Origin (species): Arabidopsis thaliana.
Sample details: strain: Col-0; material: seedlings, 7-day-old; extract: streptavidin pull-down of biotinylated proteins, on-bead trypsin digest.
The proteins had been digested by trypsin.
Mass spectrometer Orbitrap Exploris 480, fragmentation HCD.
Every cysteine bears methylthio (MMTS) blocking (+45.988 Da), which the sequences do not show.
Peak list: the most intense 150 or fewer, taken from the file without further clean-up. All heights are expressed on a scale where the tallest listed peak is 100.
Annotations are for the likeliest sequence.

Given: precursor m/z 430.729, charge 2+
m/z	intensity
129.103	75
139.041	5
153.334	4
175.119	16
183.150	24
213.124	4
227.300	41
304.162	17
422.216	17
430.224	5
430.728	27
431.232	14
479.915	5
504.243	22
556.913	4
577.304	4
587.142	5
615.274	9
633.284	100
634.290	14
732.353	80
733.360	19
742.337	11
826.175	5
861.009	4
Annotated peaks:
175.119  y1
304.162  y2
504.243  y4
633.284  y5
732.353  y6
615.274  y5-H2O
422.216  precursor-NH3^2
430.728  precursor^2
431.232  precursor^2+i
634.290  y5+i
733.360  y6+i
Possible sequences:
1) KVEAEER (confidence 0.99)
Modified residues: none | Explained intensity: 63% | Bond coverage: 5 of 6 | Observed mass: 859.443 Da